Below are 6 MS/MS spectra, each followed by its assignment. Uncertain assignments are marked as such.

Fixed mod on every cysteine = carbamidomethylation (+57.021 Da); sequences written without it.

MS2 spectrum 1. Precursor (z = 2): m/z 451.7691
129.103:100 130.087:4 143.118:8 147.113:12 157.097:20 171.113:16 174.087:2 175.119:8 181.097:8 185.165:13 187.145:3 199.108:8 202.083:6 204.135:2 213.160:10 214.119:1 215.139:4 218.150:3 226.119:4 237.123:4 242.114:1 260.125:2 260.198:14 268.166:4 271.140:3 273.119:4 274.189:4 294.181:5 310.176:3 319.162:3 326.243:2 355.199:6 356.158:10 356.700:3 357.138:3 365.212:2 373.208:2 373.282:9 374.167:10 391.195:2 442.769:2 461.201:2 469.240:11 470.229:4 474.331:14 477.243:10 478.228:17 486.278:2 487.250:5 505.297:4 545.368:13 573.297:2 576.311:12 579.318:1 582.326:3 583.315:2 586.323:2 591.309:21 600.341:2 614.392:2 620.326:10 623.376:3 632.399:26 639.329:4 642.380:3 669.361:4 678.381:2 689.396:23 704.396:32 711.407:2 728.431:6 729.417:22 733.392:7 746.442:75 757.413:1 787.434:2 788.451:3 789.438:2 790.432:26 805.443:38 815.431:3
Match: GVNSATLLK - 0.99
Formula: C39H71N11O13
Share of listed intensity explained: 48%
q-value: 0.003
Matched peaks:
y1 +K	147.11
y2 +L	260.20
y3 +L	373.28
y4 +T	474.33
y5 +A	545.37
y6 +S	632.40
y7 +N	746.44
b2 +GV	157.10
b3 +N	271.14
y1-NH3	130.09
y6-H2O	614.39
y7-H2O	728.43
y7-NH3	729.42
y7-NH3++	365.21
a2	129.10
parent-H2O++	442.77
internal-NS-CO	174.09
internal-TL-CO	187.15
internal-NS	202.08
internal-VN	214.12
internal-TL	215.14
internal-SAT-H2O	242.11
internal-SAT	260.13
internal-NSA	273.12
internal-SATL	373.21
internal-NSAT	374.17

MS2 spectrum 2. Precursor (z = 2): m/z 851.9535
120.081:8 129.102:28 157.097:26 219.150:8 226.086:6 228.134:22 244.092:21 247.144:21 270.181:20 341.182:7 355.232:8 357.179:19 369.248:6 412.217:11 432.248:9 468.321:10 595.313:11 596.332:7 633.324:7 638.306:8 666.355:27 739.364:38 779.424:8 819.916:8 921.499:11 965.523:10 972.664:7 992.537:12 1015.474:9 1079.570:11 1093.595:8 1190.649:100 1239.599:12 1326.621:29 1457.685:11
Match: unassigned

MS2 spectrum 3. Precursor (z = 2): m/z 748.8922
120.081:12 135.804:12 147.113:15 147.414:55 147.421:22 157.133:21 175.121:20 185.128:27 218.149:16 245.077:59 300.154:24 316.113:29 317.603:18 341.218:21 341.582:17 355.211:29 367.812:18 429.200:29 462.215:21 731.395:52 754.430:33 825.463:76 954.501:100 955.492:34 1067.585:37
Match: none found

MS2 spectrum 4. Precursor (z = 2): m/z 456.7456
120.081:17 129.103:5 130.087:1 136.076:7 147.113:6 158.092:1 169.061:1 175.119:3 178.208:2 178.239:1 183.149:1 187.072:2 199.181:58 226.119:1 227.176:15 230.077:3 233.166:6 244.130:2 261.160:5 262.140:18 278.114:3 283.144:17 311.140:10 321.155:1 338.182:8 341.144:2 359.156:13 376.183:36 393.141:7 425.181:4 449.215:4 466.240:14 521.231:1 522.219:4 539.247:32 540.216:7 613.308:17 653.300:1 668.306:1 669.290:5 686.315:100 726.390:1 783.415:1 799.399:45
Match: ILFYNDK - 0.98
Formula: C44H65N9O12
Share of listed intensity explained: 86%
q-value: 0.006
Matched peaks:
y1 +K	147.11
y2 +D	262.14
y3 +N	376.18
y4 +Y	539.25
y5 +F	686.32
y6 +L	799.40
b2 +IL	227.18
y1-H2O	129.10
y1-NH3	130.09
y2-H2O	244.13
y3-NH3	359.16
y4-H2O	521.23
y4-NH3	522.22
y5-H2O	668.31
y5-NH3	669.29
a2	199.18
internal-ND	230.08
internal-LF-CO	233.17
internal-LF	261.16
internal-YN	278.11
internal-FY-CO	283.14
internal-FY	311.14
internal-YND	393.14
internal-FYN	425.18
imm. F	120.08
imm. Y	136.08

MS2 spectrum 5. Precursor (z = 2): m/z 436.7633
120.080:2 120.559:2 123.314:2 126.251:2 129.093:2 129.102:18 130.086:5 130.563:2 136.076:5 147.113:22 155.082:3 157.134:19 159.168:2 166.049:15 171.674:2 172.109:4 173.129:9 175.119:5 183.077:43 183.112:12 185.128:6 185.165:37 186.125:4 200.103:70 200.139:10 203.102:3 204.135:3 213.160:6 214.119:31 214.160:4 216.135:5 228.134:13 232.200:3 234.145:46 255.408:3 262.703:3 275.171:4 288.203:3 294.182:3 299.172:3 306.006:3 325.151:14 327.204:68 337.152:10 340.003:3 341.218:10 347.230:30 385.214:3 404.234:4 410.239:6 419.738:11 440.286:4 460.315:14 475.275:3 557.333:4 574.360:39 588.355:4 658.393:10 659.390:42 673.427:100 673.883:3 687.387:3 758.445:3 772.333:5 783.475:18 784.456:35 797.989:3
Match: AQVNLISK - 0.98
Formula: C38H69N11O12
Share of listed intensity explained: 67%
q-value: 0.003
Matched peaks:
y1 +K	147.11
y2 +S	234.15
y3 +I	347.23
y4 +L	460.32
y5 +N	574.36
y6 +V	673.43
b2 +AQ	200.10
b3 +V	299.17
y1-H2O	129.10
y1-NH3	130.09
y2-H2O	216.14
y5-NH3	557.33
y7-H2O	783.48
y7-NH3	784.46
b2-NH3	183.08
a2	172.11
internal-VN-CO	186.13
internal-QV-CO	200.14
internal-VN	214.12
internal-QV	228.13
internal-VNL	327.20
internal-NLI	341.22
internal-VNLI	440.29

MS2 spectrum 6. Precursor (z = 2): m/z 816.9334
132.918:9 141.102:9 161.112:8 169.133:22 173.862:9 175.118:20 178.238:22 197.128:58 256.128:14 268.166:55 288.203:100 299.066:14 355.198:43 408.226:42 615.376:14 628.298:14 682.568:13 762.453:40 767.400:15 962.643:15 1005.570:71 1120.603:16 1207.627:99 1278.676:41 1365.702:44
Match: TPRASAHYYANIIR - 0.85
Formula: C73H113N23O20
Share of listed intensity explained: 34%
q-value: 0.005
Matched peaks:
y1 +R	175.12
y2 +I	288.20
y9	1120.60
y10 +S	1207.63
y11 +A	1278.68

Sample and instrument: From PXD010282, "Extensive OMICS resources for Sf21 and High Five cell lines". The study's record names Spodoptera frugiperda and Trichoplusia ni. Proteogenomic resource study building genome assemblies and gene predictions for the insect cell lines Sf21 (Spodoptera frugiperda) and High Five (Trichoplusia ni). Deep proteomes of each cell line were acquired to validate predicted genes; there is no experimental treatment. Proteolysis was carried out with trypsin. Charge deconvolution was applied to those fragments whose charge was readable.